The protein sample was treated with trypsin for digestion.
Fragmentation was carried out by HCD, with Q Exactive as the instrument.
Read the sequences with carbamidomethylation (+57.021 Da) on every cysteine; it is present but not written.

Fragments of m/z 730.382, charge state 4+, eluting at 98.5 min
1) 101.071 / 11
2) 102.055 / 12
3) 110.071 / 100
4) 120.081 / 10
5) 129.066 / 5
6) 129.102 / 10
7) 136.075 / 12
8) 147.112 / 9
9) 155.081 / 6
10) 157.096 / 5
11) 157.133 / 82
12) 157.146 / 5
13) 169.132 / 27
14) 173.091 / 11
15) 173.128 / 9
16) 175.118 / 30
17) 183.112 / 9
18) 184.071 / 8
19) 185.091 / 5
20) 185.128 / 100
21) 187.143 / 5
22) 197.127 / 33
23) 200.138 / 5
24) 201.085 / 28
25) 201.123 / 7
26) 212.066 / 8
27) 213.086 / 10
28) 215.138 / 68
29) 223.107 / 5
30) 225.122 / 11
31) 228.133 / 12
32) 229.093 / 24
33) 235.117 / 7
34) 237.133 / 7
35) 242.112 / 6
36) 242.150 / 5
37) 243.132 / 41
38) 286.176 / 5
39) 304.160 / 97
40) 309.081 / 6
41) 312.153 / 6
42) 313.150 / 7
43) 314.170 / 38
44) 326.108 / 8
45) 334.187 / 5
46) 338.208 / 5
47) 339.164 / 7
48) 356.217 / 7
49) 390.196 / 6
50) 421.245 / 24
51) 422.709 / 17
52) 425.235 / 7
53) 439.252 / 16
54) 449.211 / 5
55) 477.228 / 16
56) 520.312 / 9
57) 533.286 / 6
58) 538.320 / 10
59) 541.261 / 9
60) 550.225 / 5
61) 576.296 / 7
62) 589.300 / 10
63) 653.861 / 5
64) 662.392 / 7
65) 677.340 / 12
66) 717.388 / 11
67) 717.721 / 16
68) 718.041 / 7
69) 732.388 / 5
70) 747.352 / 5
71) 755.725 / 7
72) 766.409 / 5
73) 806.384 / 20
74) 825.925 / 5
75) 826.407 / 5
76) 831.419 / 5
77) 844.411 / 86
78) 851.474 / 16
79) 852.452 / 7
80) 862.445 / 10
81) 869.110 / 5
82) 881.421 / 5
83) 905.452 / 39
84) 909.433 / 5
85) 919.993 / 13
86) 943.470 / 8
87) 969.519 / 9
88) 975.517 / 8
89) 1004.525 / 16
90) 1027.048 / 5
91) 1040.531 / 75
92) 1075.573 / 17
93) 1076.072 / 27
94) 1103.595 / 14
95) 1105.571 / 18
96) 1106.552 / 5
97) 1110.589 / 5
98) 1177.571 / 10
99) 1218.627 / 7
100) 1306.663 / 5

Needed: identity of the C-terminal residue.
Arginine, written R.

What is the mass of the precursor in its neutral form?
The m/z less the proton mass (1.00728), all multiplied by 4, is 2917.499 Da.

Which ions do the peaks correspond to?
175.12	y1
304.16	y2
747.35	y6
844.41	y7
422.71	y7 2+
943.47	y8
1040.53	y9
589.30	y10 2+
766.41	y13 2+
851.47	y15 2+
919.99	y16 2+
969.52	y17 2+
1027.05	y18 2+
1075.57	y19 2+
717.39	y19 3+
831.42	y22 3+
869.11	y23 3+
185.13	b2
314.17	b3
826.41	y7-H2O
862.45	b16-H2O 2+
157.13	a2
286.18	a3
157.10	internal-PS-CO
169.13	internal-PV-CO
173.09	internal-AE-CO
185.09	internal-PS
197.13	internal-PV
200.14	internal-LN-CO
201.09	internal-AE
213.09	internal-PD
215.14	internal-EL-CO
225.12	internal-EL-H2O
228.13	internal-LN
229.09	internal-NN
235.12	internal-HP
237.13	internal-VH
242.15	internal-LQ
243.13	internal-EL
312.15	internal-PDV
313.15	internal-PSQ
334.19	internal-HPV
449.21	internal-PDVH
541.26	internal-PSQID
101.07	Imm-Q
102.06	Imm-E
110.07	Imm-H
717.72	y19 3+ M+1
1076.07	y19 2+ M+1

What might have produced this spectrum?
IAELNNNPDVHGILLQHPVPSQIDER (high, 99%)

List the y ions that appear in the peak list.
y1, y2, y6, y7, y8, y9, y10, y13, y15, y16, y17, y18, y19, y22 and y23.

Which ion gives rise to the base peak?
The ion at m/z 110.071 is Imm-H, corresponding to the immonium ion of histidine.

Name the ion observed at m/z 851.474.
You are looking at y15 2+ at m/z 851.474, which corresponds to the last 15 residues (GILLQHPVPSQIDER), charge 2+.

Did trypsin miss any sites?
There are none.